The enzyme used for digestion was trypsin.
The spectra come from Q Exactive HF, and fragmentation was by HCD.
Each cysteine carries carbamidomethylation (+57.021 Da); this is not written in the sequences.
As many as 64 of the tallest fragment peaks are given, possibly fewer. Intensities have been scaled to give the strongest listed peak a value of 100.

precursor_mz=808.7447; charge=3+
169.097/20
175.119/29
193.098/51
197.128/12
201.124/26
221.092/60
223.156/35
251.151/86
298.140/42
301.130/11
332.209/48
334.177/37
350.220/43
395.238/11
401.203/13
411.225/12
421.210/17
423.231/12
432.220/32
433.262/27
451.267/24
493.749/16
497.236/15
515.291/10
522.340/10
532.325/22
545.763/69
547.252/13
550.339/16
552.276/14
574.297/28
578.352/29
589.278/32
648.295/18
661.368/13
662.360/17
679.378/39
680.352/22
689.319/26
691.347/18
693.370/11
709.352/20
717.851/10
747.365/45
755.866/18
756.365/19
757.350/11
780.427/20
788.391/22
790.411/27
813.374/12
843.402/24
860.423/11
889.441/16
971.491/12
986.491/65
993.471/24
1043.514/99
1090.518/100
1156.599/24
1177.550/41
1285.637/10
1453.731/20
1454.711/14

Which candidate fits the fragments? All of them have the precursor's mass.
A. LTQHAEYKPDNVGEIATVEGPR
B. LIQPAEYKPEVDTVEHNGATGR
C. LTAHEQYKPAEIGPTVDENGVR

Option C: LTAHEQYKPAEIGPTVDENGVR.

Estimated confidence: very high
Fragment annotation:
m/z 1043.51: y10
m/z 986.49: y9
m/z 298.14: int PAE
m/z 175.12: y1
m/z 574.30: y5
m/z 689.32: y6
m/z 1156.60: y11
m/z 843.40: b7
m/z 788.39: y7
m/z 1453.73: y14
m/z 493.75: y9++
m/z 889.44: y8
m/z 552.28: b5
m/z 423.23: b4
m/z 197.13: b2-H2O
m/z 971.49: b8
m/z 411.23: int PAEI
m/z 395.24: a4
m/z 1285.64: y12